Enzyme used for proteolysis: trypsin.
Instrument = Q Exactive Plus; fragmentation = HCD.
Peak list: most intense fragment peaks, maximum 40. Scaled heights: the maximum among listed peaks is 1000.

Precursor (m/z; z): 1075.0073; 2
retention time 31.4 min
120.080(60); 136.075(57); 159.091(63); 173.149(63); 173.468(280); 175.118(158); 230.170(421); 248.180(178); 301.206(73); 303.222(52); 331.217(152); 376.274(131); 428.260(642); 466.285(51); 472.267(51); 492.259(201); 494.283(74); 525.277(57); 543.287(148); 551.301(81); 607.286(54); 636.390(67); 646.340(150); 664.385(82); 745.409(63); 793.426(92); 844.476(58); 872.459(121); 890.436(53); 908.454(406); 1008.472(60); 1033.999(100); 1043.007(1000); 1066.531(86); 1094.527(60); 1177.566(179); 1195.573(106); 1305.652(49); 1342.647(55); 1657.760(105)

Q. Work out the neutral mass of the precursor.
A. Computed: 2148.000 Da. Method: (m/z − 1.00728) × 2.

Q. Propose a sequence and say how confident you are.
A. [+229.1629]-TYGLEDWTFAEN[+0.9840]GLM[+15.9949]R, near certain, 99%

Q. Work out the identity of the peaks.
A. {"120.080": "imm. F", "136.075": "imm. Y", "159.091": "imm. W", "175.118": "y1", "230.170": "tag ion", "303.222": "a1", "331.217": "b1", "428.260": "y4-CH4SO", "466.285": "a2", "492.259": "y4", "494.283": "b2", "543.287": "y5-CH4SO", "551.301": "b3", "607.286": "y5", "636.390": "a4", "664.385": "b4", "793.426": "b5", "890.436": "b6-H2O", "908.454": "b6", "1043.007": "p-CH4SO++", "1066.531": "a7", "1094.527": "b7", "1177.566": "b8-H2O", "1195.573": "b8", "1342.647": "b9", "1657.760": "b12"}

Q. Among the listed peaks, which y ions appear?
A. y1, y4 and y5.

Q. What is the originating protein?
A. DUF1348-domain-containing protein (CTHT_0014350, G0S1P6, Chaetomium thermophilum), residues 104 to 119.